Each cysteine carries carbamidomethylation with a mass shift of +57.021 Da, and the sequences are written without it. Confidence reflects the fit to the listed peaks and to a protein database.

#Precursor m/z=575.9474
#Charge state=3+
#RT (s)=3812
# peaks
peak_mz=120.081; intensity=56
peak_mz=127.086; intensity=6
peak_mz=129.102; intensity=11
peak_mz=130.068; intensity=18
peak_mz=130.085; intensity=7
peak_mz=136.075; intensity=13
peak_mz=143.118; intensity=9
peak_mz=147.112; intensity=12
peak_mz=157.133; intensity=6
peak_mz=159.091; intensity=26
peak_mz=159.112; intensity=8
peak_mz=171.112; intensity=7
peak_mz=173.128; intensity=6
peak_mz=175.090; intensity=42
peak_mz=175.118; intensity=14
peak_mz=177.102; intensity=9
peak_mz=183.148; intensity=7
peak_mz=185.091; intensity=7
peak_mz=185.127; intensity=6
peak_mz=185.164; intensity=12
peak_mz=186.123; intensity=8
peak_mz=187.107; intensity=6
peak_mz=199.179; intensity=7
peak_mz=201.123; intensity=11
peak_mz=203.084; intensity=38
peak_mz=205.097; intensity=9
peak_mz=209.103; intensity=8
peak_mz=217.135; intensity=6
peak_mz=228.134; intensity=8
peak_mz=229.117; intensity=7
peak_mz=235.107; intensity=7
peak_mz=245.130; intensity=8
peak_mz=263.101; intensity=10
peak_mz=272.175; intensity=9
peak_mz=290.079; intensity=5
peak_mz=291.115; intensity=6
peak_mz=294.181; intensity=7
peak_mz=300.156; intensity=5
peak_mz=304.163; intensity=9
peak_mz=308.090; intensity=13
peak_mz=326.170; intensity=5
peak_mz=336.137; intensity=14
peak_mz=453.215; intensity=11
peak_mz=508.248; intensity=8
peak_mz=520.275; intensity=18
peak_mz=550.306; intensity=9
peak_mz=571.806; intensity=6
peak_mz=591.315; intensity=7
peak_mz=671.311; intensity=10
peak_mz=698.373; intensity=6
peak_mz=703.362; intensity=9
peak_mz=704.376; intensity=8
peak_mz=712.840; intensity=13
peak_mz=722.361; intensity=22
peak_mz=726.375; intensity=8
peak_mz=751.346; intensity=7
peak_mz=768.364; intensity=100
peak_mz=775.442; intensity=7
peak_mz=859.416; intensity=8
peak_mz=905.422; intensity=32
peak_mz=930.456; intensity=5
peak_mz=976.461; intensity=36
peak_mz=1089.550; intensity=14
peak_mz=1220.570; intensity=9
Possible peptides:
1. MAVGFMLAHPYGFT[+27.9949]R (good, 90%)
Error: +2.1 ppm
Bonds covered: 10 of 14
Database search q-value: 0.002
Peak labels:
ion	m/z
imm(F)	120.08
imm(Y)	136.08
AV-CO internal	143.12
LA-CO internal	157.13
AV internal	171.11
a2	175.09
y1	175.12
GF-CO internal	177.10
LA internal	185.13
b2	203.08
GF internal	205.10
AH internal	209.10
ML-CO internal	217.14
AVG internal	228.13
ML internal	245.13
y2	304.16
GFM internal	336.14
y7(2+)	453.22
y4	508.25
y5	671.31
y12(2+)	712.84
y6-NH3	751.35
y6	768.36
y7	905.42
y8	976.46
y9	1089.55

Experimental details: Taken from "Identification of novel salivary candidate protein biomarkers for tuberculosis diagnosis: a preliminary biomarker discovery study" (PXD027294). In terms of species, the sample is from Homo sapiens. Saliva from people presenting with symptoms suggestive of tuberculosis was profiled by label-free shotgun proteomics to find candidate diagnostic protein biomarkers. Eleven confirmed TB cases were age-matched with eleven patients with other respiratory diseases, and pooled TB and non-TB samples were also run. Sample conditions: material: saliva. Protease used: trypsin. The mass spectrometer used was Q Exactive, with HCD as the fragmentation method.